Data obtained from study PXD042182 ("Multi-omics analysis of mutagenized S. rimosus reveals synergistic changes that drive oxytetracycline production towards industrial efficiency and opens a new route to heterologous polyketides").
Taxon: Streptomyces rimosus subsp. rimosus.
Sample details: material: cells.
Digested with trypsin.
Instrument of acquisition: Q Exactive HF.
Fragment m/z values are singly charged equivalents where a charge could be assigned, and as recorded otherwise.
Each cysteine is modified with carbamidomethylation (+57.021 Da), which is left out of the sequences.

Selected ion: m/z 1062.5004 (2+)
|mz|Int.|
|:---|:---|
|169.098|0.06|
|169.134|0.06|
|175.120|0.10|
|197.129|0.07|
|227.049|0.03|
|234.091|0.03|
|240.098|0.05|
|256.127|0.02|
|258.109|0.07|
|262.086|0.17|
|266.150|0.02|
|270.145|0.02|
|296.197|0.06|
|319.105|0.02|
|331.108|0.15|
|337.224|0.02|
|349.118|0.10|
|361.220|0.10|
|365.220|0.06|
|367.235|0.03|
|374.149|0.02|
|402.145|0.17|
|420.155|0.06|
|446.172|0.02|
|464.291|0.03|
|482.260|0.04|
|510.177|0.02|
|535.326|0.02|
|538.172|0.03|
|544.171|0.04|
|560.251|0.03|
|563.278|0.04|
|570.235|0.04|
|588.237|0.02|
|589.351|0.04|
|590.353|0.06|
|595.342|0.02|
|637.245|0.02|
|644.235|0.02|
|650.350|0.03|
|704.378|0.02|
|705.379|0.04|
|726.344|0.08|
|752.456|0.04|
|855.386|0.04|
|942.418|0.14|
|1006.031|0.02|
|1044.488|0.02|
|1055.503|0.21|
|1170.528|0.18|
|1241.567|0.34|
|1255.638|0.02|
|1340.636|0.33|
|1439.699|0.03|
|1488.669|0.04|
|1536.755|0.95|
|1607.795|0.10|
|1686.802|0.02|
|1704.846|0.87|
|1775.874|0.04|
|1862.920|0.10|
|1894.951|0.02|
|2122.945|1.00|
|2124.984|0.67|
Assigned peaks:
| m/z | ion |
|---|---|
| 175.12 | y1 +R |
| 361.22 | y3 +SV |
| 563.28 | y5 +SD |
| 726.34 | y6 +Y |
| 855.39 | y7 +E |
| 942.42 | y8 +S |
| 1055.50 | y9 +L |
| 1170.53 | y10 +D |
| 1241.57 | y11 +A |
| 1340.64 | y12 +V |
| 1439.70 | y13 +V |
| 1536.76 | y14 +P |
| 1607.80 | y15 +A |
| 1704.85 | y16 +P |
| 1775.87 | y17 +A |
| 1862.92 | y18 +S |
| 262.09 | b2 +TC |
| 349.12 | b3 +S |
| 420.16 | b4 +A |
| 331.11 | b3-H2O |
| 402.15 | b4-H2O |
| 570.24 | b6-H2O |
| 234.09 | a2 |
| 169.10 | int AP |
| 169.13 | int PV-CO |
| 197.13 | int PV |
| 256.13 | int SAP |
| 266.15 | int PAP |
| 296.20 | int PVV |
| 319.11 | int CSA |
| 365.22 | int PAPV |
| 367.24 | int APVV |
| 464.29 | int PAPVV |
| 482.26 | int PVVAD |
| 535.33 | int PAPVVA |
| 595.34 | int PVVADL |
Top hit: TCSAPAPVVADLSEYSDSVR - secure, 99%
Modified residues: only the fixed ones
Chemical formula: C89H142N24O34S
Calculated monoisotopic mass: 2122.9841 Da
Mass error: +1.0 ppm
Explained intensity: 67%
Bond coverage: 16 of 19
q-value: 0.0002
Protein: Transposase IS701-like DDE domain-containing protein (SRIMR7_23795, A0ABY3Z9Q9)
Position in protein: 314-333
Order not shown by the fragments: T1-C2, S16-D17, S18-V19